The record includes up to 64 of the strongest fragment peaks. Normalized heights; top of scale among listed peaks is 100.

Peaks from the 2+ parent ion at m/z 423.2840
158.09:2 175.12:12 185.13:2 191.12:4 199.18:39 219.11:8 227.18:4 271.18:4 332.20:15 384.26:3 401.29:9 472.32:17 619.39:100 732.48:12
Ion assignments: y1 = 175.12; y3 = 401.29; y4 = 472.32; y5 = 619.39; y6 = 732.48; b2 = 227.18; y1-17 = 158.09; y2-17 = 271.18; y3-17 = 384.26; a2 = 199.18; int(AL) = 185.13; int(FA-28) = 191.12; int(FA) = 219.11; int(IFA) = 332.20
Candidate sequences:
1. LIFALLR (98%)
Mods: none; Chemical formula: C42H72N10O8; Error: -0.0 ppm; Share of listed intensity explained: 100%; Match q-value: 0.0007; Measured neutral mass: 844.553 Da

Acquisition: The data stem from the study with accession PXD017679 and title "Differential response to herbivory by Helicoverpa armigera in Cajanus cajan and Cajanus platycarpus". Material from Cajanus cajan was analysed. The sample: material: leaf. Proteolytic enzyme: trypsin. The instrument was Q Exactive HF.